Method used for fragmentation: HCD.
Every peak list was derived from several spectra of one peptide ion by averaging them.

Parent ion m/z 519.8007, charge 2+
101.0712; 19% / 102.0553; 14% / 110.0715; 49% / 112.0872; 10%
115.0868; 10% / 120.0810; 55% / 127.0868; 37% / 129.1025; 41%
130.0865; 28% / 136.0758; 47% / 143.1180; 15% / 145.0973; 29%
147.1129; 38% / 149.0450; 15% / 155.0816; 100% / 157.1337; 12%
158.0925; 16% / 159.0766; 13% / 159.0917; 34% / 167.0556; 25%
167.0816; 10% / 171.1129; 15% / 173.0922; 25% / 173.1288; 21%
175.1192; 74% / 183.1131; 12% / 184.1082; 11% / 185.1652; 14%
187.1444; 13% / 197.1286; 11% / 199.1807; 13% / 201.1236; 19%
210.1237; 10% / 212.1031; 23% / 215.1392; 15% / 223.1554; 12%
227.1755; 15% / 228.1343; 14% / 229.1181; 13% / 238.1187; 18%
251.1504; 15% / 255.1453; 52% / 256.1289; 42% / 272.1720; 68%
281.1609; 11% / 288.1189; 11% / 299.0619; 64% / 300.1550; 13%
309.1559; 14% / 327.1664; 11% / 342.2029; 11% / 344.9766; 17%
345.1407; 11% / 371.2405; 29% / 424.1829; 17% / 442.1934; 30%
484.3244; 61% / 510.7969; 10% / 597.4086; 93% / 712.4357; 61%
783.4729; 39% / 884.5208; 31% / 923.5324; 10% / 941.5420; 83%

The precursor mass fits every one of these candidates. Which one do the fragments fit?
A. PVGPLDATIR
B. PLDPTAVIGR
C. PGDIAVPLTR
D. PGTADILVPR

Final answer: D, PGTADILVPR. The number of matched b and y ions is 3 for A, 2 for B, 4 for C and 13 for D.

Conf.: secure
Labelled peaks:
175.1192 y1
272.1720 y2
371.2405 y3
484.3244 y4
597.4086 y5
712.4357 y6
783.4729 y7
884.5208 y8
941.5420 y9
155.0816 b2
256.1289 b3
327.1664 b4
442.1934 b5
158.0925 y1-NH3
255.1453 y2-NH3
923.5324 y9-H2O
238.1187 b3-H2O
309.1559 b4-H2O
424.1829 b5-H2O
127.0868 a2
228.1343 a3
510.7969 parent-H2O^2
145.0973 int(TA-CO)
159.0766 int(GT)
173.0922 int(TA)
197.1286 int(VP)
199.1807 int(IL-CO)
201.1236 int(DI-CO)
227.1755 int(IL)
229.1181 int(DI)
288.1189 int(TAD)
300.1550 int(ADI)
342.2029 int(DIL)
345.1407 int(GTAD)
112.0872 imm. R-NH3